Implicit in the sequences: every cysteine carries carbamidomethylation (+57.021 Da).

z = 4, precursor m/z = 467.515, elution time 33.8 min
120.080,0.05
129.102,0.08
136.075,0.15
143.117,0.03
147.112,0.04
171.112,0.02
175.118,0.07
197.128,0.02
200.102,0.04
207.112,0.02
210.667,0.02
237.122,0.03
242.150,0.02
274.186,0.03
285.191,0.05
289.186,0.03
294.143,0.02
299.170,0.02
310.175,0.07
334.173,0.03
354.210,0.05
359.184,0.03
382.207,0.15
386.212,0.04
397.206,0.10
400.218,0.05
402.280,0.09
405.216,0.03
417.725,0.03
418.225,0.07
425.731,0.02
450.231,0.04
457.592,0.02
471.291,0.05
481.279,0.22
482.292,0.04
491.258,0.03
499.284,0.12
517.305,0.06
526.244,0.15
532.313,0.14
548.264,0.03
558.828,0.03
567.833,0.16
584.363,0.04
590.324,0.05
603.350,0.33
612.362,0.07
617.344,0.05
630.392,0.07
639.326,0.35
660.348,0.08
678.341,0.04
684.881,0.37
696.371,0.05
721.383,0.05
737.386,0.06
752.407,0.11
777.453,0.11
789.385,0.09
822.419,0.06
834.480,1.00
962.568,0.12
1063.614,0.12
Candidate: QTVAVYAATKGFLDKVR
Assignment confidence: 99%
Could also be: nothing close
Mods: none
Calculated mass: 1866.0363 Da
Intensity explained: 61%
Bond coverage: 13 of 16
Protein match: ATP synthase subunit alpha (PPAR00522_LOCUS16928, A0A7S0V9Y1)
Precursor neutral mass: 1866.031 Da
Order taken from the database: Q1-A4
Assignments:
120.080,0.05 = immonium F
129.102,0.08 = ?
136.075,0.15 = immonium Y
143.117,0.03 = internal VA-CO
147.112,0.04 = ?
171.112,0.02 = internal VA
175.118,0.07 = y1
197.128,0.02 = ?
200.102,0.04 = ?
207.112,0.02 = ?
210.667,0.02 = ?
237.122,0.03 = ?
242.150,0.02 = ?
274.186,0.03 = y2
285.191,0.05 = ?
289.186,0.03 = ?
294.143,0.02 = ?
299.170,0.02 = ?
310.175,0.07 = ?
334.173,0.03 = internal AVY
354.210,0.05 = ?
359.184,0.03 = ?
382.207,0.15 = b4-H2O
386.212,0.04 = ?
397.206,0.10 = ?
400.218,0.05 = b4
402.280,0.09 = y3
405.216,0.03 = ?
417.725,0.03 = ?
418.225,0.07 = ?
425.731,0.02 = ?
450.231,0.04 = ?
457.592,0.02 = ?
471.291,0.05 = a5
481.279,0.22 = b5-H2O
482.292,0.04 = ?
491.258,0.03 = ?
499.284,0.12 = b5
517.305,0.06 = y4
526.244,0.15 = ?
532.313,0.14 = y9^2
548.264,0.03 = ?
558.828,0.03 = y10-H2O^2
567.833,0.16 = y10^2
584.363,0.04 = ?
590.324,0.05 = ?
603.350,0.33 = y11^2
612.362,0.07 = ?
617.344,0.05 = ?
630.392,0.07 = y5
639.326,0.35 = ?
660.348,0.08 = ?
678.341,0.04 = ?
684.881,0.37 = y12^2
696.371,0.05 = ?
721.383,0.05 = ?
737.386,0.06 = ?
752.407,0.11 = ?
777.453,0.11 = y6
789.385,0.09 = ?
822.419,0.06 = ?
834.480,1.00 = y7
962.568,0.12 = y8
1063.614,0.12 = y9
Likely interfering peptide: KVGDVLEEIEAAK/3 at m/z 467.59, with 147.11 y1; 285.19 b3; 289.19 y3; 418.23 y4; 660.35 y6

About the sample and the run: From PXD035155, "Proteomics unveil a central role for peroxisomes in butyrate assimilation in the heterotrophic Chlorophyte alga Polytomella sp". The material is from Polytomella sp. SAG 198.80. Protein digestion was performed with trypsin. Spectrometer: Q Exactive HF.